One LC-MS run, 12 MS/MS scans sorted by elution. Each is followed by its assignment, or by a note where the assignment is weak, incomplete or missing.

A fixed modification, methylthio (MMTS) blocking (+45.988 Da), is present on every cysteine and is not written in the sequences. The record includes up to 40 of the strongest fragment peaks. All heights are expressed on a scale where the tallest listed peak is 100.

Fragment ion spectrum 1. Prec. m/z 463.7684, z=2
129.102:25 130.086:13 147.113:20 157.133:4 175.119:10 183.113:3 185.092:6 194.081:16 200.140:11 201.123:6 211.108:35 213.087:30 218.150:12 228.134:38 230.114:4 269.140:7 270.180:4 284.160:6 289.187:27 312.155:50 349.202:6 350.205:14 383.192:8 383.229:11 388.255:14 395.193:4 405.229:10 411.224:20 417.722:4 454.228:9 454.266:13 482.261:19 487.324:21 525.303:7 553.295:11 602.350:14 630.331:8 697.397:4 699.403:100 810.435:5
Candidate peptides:
- VQPDVVAAK (0.99)
Precursor mass error: -1.1 ppm
Explained intensity: 80%
Backbone bonds with an ion: 7 of 8
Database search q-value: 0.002
From protein: Uncharacterized protein (AXG93_2167s1190, A0A176W438)
Matched peaks: 129.102 (y1-H2O) | 130.086 (y1-NH3) | 147.113 (y1) | 185.092 (int PD-CO) | 200.140 (a2) | 201.123 (y2-NH3) | 211.108 (b2-NH3) | 213.087 (int PD) | 218.150 (y2) | 228.134 (b2) | 270.180 (int VVA) | 289.187 (y3) | 312.155 (int PDV) | 350.205 (y7++) | 388.255 (y4) | 405.229 (y8-H2O++) | 411.224 (int PDVV) | 482.261 (int PDVVA) | 487.324 (y5) | 553.295 (int PDVVAA) | 602.350 (y6) | 699.403 (y7) | 810.435 (y8-NH3)

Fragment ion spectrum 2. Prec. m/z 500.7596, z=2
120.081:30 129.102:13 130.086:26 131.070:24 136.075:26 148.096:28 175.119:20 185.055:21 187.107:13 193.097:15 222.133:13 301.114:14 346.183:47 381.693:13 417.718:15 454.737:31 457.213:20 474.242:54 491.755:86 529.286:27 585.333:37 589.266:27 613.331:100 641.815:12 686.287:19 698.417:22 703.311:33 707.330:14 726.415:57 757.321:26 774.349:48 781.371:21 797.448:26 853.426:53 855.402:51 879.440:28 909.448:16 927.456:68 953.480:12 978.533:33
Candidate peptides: unknown

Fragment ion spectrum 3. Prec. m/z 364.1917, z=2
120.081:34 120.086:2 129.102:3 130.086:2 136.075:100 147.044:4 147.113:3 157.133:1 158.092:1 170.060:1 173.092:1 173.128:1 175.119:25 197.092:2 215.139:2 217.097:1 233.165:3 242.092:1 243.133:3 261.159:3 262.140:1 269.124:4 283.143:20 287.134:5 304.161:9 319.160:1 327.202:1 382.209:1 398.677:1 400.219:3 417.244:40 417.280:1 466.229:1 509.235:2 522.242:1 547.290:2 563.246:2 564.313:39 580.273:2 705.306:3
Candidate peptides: no peptide assigned

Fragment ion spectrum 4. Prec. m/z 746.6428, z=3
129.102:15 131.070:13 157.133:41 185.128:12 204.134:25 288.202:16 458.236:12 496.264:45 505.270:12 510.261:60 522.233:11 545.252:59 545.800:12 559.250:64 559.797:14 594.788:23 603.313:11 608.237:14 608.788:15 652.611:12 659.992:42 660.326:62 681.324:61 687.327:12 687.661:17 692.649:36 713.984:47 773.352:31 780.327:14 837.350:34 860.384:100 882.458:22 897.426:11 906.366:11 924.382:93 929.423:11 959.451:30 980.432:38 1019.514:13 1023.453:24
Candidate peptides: no confident match

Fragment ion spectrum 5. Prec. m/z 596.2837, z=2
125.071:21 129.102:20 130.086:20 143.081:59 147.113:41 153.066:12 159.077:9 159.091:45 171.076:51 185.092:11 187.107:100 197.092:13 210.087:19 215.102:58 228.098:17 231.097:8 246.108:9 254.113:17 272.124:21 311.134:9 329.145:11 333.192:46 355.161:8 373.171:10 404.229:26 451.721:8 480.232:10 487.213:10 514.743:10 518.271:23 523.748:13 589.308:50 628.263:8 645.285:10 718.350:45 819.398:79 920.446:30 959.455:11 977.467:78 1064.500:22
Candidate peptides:
- VDGDLSSQGWK (0.80)
Matched peaks: 129.102 (y1-H2O) | 130.086 (y1-NH3) | 147.113 (y1) | 159.091 (Imm-W) | 187.107 (a2) | 197.092 (b2-H2O) | 215.102 (b2) | 254.113 (b3-H2O) | 272.124 (b3) | 333.192 (y2) | 373.171 (int GDLS) | 451.721 (y8-H2O++) | 480.232 (y9-H2O++) | 518.271 (y4) | 920.446 (y8) | 959.455 (y9-H2O) | 977.467 (y9)

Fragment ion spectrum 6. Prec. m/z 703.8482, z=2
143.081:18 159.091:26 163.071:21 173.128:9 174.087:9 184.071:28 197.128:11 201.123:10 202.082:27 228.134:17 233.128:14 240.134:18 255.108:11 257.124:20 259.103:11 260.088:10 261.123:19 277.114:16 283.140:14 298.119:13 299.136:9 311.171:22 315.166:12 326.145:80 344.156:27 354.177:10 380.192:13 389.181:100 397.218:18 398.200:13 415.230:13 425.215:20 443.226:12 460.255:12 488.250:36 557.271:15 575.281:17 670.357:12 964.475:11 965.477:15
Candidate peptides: no confident match

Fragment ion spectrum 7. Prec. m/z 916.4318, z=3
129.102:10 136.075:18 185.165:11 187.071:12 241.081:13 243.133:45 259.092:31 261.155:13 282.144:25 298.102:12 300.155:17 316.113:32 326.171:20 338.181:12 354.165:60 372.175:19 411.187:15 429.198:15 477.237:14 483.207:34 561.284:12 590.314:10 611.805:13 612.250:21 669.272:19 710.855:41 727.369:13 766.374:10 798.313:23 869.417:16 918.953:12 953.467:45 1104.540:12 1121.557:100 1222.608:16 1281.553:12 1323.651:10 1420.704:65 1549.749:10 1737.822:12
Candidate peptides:
- (-17.03)-QELEEGEIVSTEPTTPAPEHSLENK (0.99)
Precursor mass error: -3.1 ppm
Explained intensity: 92%
Backbone bonds with an ion: 17 of 24
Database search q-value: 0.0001
Matched peaks: 129.102 (y1-H2O) | 187.071 (int EG) | 241.081 (b2) | 243.133 (int EL) | 259.092 (int EE) | 261.155 (y2) | 282.144 (int GEI-H2O) | 298.102 (int EEG-H2O) | 300.155 (int GEI) | 316.113 (int EEG) | 326.171 (a3) | 338.181 (int HSL) | 354.165 (b3) | 372.175 (int ELE) | 429.198 (int LEEG) | 477.237 (y8++) | 483.207 (b4) | 561.284 (y10++) | 590.314 (y5) | 611.805 (y11++) | 612.250 (b5) | 669.272 (b6) | 710.855 (y13++) | 727.369 (y6) | 766.374 (y14-H2O++) | 798.313 (b7) | 869.417 (y16++) | 918.953 (y17++) | 953.467 (y8) | 1121.557 (y10) | 1222.608 (y11) | 1323.651 (y12) | 1420.704 (y13) | 1549.749 (y14) | 1737.822 (y16)

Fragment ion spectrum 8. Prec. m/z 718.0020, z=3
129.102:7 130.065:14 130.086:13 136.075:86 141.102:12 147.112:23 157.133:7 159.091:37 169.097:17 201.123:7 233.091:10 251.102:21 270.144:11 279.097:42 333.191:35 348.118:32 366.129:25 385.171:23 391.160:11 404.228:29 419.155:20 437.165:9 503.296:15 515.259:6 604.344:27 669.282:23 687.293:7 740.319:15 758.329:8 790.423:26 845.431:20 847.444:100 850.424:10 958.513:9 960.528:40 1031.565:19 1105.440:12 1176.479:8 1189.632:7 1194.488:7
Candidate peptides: not identified
Seems to contain ions of: YDSAPATDGSGTALGWTVAWK, charge 3, m/z 718.67; its peaks: 147.112 (y1) | 279.097 (b2) | 333.191 (y2) | 366.129 (b3) | 404.228 (y3) | 437.165 (b4) | 503.296 (y4) | 604.344 (y5) | 790.423 (y6) | 847.444 (y7) | 960.528 (y8) | 1031.565 (y9) | 1189.632 (y11) | 1194.488 (b13)

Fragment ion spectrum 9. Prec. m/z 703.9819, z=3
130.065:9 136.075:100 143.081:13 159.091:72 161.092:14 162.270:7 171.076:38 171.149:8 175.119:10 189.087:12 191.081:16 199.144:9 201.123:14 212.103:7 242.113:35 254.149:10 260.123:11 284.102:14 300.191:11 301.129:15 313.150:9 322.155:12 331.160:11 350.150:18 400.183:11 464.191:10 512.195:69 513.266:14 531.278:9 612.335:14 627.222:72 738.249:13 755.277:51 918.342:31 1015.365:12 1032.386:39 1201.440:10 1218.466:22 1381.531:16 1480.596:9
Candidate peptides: unidentified

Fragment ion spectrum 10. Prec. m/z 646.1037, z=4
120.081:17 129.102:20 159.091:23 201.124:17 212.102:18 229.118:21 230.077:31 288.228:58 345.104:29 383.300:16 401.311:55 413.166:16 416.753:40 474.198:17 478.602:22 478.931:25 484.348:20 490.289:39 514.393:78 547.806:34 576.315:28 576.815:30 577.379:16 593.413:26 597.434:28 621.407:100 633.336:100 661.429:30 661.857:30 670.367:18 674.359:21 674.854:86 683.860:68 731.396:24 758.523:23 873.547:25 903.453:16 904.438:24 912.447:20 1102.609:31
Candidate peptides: unknown

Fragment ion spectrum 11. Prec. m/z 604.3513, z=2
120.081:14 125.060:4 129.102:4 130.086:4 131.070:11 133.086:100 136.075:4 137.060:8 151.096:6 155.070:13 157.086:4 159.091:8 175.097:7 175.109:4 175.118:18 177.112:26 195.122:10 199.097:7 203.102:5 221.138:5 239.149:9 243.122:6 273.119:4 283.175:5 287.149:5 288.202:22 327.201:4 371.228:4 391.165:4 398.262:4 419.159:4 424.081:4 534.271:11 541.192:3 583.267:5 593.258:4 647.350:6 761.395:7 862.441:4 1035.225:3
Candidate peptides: no peptide assigned

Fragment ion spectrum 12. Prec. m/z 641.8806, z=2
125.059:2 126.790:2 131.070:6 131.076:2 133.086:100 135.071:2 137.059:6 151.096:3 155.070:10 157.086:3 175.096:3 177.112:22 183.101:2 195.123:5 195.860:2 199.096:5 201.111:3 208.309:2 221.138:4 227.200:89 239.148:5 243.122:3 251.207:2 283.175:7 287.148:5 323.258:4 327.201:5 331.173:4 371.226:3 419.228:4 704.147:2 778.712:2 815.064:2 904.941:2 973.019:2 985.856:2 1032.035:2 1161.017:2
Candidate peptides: unknown

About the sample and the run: The biological material was derived from Marchantia polymorpha. Enzyme used for proteolysis: trypsin. For these measurements the instrument was Orbitrap Exploris 480 and fragmentation was done by HCD.